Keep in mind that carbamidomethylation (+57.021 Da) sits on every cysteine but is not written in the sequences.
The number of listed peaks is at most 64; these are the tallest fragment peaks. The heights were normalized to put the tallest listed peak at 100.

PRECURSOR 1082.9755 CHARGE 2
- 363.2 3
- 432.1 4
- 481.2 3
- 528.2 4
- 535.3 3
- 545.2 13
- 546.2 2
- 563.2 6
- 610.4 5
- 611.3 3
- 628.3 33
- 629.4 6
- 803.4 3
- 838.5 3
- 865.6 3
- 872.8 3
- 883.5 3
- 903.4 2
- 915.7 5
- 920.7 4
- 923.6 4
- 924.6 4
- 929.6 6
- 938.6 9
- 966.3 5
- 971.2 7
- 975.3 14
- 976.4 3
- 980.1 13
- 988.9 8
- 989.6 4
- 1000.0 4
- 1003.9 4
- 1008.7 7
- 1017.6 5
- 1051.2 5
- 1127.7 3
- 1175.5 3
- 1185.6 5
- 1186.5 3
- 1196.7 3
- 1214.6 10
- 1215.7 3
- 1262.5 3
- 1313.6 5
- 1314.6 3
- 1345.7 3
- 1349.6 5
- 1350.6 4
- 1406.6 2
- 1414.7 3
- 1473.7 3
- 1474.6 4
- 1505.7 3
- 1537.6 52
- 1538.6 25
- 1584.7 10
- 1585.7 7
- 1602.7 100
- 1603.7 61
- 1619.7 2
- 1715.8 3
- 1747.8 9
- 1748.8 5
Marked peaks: 628.3: y7 | 903.4: y10 +SGM | 1127.7: y12 +HS | 1214.6: y13 +S | 1345.7: y14 +M | 1505.7: y15 +C | 1602.7: y16 +P | 1715.8: y17 +I | 363.2: b3 +SM(+15.99)Q | 563.2: b5 +SI | 1175.5: b10 | 1262.5: b11 +S | 1349.6: b12 +S | 1406.6: b13 +G | 1537.6: b14 +M | 1747.8: b16 +PL | 938.6: b18^2 +GA | 610.4: y7-18 | 1196.7: y13-18 | 1584.7: y16-18 | 432.1: b4-18 | 545.2: b5-18 | 803.4: b7-17 | 980.1: b19-18^2 | 535.3: a5 | 629.4: y7 13C | 1215.7: y13 13C | 1350.6: b12 13C | 1538.6: b14 13C | 1585.7: y16-18 13C | 1603.7: y16 13C | 1748.8: b16 13C
Suggested sequence: SM(+15.99)QSIPCMSHSSGMPLGATGL
Confidence: 0.99
PTMs: oxidation on M2
Elemental formula: C87H145N25O31S4
Theoretical neutral mass: 2163.9421 Da
Error: -2.6 ppm
Intensity explained: 75%
Backbone bonds with an ion: 14 of 20
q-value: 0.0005
Residues whose order the peaks leave open: S1-Q3, P15-L16, G17-A18, T19-L21

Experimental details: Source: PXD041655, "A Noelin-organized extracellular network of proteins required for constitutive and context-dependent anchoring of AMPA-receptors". Species in the dataset: Mus musculus and Rattus norvegicus. Sample conditions: method: Orbitrap Elite, nanoLC-MS/MS, CID top-10, positive; genotype: wild type; treatment: affinity purification with anti-GluA1-4 antibody mix. Protease used: trypsin. The fragmentation method was CID. The fragment scans are low resolution (about ±0.5 m/z).